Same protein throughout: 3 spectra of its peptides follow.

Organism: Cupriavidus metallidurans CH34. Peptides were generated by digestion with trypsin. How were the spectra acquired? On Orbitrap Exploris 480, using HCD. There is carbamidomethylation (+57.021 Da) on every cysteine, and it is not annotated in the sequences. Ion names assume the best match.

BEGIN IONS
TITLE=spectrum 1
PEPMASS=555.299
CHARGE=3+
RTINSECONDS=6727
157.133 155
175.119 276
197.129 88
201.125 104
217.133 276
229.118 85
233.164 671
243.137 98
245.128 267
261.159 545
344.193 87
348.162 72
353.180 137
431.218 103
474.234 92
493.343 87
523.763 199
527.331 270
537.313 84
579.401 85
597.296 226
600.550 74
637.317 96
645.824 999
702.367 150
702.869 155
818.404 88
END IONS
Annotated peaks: y1 +R (175.119) | y7 (818.404) | y8²⁺ +E (474.234) | y9²⁺ +V (523.763) | y10²⁺ +F (597.296) | y11²⁺ +P (645.824) | y12²⁺ +I (702.367) | b2 +FL (261.159) | y11-NH3²⁺ (637.317) | a2 (233.164) | int. VE-CO (201.125) | int. PF-CO (217.133) | int. VE (229.118) | int. PF (245.128) | y12²⁺ 13C (702.869)
Possible peptides:
  FLIPFVESAEEARR - high

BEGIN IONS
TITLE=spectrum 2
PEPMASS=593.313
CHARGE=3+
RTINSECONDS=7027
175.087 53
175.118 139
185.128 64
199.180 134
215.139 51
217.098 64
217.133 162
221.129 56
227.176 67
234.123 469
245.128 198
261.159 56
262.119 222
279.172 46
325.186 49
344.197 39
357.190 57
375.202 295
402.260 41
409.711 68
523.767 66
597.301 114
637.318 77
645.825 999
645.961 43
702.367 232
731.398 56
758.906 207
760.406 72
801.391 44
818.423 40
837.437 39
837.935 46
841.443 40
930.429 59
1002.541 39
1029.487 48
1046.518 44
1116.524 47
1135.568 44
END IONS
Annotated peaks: y1 +R (175.118) | y3 +AR (402.260) | y7 (818.423) | y7²⁺ (409.711) | y9 +VE (1046.518) | y9²⁺ (523.767) | y10²⁺ +F (597.301) | y11²⁺ +P (645.825) | y12²⁺ +I (702.367) | y13²⁺ +L (758.906) | b2 +NF (262.119) | b3 +L (375.202) | y7-NH3 (801.391) | y8-NH3 (930.429) | y9-NH3 (1029.487) | y11-NH3²⁺ (637.318) | b3-H2O (357.190) | a2 (234.123) | int. LI-CO (199.180) | int. PF-CO (217.133) | int. LI (227.176) | int. PF (245.128) | int. FL (261.159) | int. PFV (344.197)
Possible peptides:
  NFLIPFVESAEEARR - high

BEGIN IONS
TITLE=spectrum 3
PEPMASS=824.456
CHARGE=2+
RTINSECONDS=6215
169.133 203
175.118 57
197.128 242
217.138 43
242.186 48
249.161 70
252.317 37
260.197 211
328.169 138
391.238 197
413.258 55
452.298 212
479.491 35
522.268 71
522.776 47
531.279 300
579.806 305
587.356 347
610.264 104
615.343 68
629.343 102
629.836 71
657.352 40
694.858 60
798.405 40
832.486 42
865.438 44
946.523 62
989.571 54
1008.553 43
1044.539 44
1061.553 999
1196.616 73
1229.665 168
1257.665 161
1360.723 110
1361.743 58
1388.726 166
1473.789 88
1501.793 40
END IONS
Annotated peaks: y2 +LK (260.197) | y3 +M (391.238) | y5 +PV (587.356) | y10 (1196.616) | b2 +PV (197.128) | b4 +VR (452.298) | b7 +PPW (832.486) | b8 +N (946.523) | b9 +D (1061.553) | b9²⁺ (531.279) | b10²⁺ +P (579.806) | b11 +V (1257.665) | b11²⁺ (629.343) | b12 +M (1388.726) | b12²⁺ (694.858) | b13 +L (1501.793) | y2-H2O (242.186) | y7-H2O (798.405) | b9-NH3 (1044.539) | b9-H2O²⁺ (522.268) | a2 (169.133) | a12 (1360.723) | int. PVM (328.169) | int. PPWND (610.264)
Possible peptides:
  PVVRPPWNDPVMLK - high

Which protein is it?
Alpha-dehydro-beta-deoxy-D-glucarate aldolase (garL, Q1LMW0).

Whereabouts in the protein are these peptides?
PVVRPPWNDPVMLK (77-90), NFLIPFVESAEEARR (99-113), FLIPFVESAEEARR (100-113).

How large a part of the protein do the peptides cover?
Sequence coverage is 11% (29 of 261 residues).